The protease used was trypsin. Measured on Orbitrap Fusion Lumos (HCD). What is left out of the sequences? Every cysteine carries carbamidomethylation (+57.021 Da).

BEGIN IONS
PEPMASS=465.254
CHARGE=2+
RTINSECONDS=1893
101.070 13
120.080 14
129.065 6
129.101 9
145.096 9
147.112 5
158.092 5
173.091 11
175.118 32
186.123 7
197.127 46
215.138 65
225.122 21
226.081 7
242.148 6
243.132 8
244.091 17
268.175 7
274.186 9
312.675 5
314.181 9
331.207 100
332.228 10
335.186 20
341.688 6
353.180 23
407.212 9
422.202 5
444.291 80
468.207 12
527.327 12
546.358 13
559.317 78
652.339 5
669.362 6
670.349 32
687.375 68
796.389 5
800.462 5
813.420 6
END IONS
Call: ELQDIGVR
Assignment confidence: confident, 99%
Elemental formula: C39H68N12O14 | Calculated mass: 928.4978 Da | Bond coverage: 7 of 7 | Observed mass: 928.493 Da
Marked peaks: {"y_3": 331.207, "y_4": 444.291, "y_5": 559.317, "y_6": 687.375, "a_2": 215.138, "y_1": 175.118, "y_6-NH3": 670.349, "b_3-H2O": 353.180, "b_2-H2O": 225.122, "y_6-H2O++": 335.186, "int(QD)": 244.091, "imm. Q": 101.070, "b_4-H2O": 468.207, "y_3-NH3": 314.181, "y_2": 274.186, "b_2": 243.132, "y_6-H2O": 669.362, "int(LQ)": 242.148, "y_1-NH3": 158.092, "y_7": 800.462}